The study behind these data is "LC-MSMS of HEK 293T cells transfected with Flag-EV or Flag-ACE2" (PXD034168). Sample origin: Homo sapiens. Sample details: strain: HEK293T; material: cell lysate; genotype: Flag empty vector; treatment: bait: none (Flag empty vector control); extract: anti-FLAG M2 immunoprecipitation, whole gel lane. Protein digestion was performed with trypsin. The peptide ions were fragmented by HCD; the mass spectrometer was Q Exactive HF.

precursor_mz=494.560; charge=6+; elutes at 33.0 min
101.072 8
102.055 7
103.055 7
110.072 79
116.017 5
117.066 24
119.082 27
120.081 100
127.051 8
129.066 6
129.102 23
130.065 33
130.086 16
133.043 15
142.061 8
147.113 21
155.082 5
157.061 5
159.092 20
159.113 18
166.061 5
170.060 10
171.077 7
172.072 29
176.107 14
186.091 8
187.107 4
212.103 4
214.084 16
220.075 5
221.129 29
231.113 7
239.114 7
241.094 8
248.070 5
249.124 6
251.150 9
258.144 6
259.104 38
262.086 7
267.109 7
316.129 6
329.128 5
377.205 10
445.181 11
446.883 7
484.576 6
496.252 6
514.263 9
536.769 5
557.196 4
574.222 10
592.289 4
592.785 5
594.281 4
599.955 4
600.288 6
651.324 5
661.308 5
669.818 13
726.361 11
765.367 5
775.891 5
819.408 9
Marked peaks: 147.113 [y1], 377.205 [y3], 514.263 [y4], 651.324 [y5], 765.367 [y6], 536.769 [y9^2+], 669.818 [y11^2+], 446.883 [y11^3+], 726.361 [y12^2+], 484.576 [y12^3+], 775.891 [y13^2+], 819.408 [y14^2+], 599.955 [y15^3+], 259.104 [b2], 445.181 [b3], 574.222 [b4], 129.102 [y1-H2O], 130.086 [y1-NH3], 258.144 [y2-H2O], 496.252 [y4-H2O], 249.124 [y4-NH3^2+], 592.289 [y10-H2O^2+], 592.785 [y10-NH3^2+], 661.308 [y11-NH3^2+], 241.094 [b2-H2O], 557.196 [b4-NH3], 117.066 [a1], 101.072 [internal AG-CO], 129.066 [internal AG], 159.113 [internal SV-CO], 172.072 [internal GN], 187.107 [internal SV], 220.075 [internal C[+57.0215]S-CO], 239.114 [internal HT], 248.070 [internal C[+57.0215]S], 251.150 [internal LH], 262.086 [internal TC[+57.0215]], 267.109 [internal HE], 316.129 [internal WE], 102.055 [immonium E], 110.072 [immonium H], 120.081 [immonium F], 133.043 [immonium C(cam)], 159.092 [immonium W], 600.288 [y15^3+ isotope]
Candidate peptides:
1. [+57.0215]-SNWEAGNTFTC[+57.0215]SVLHEGLHNHHTEK, likely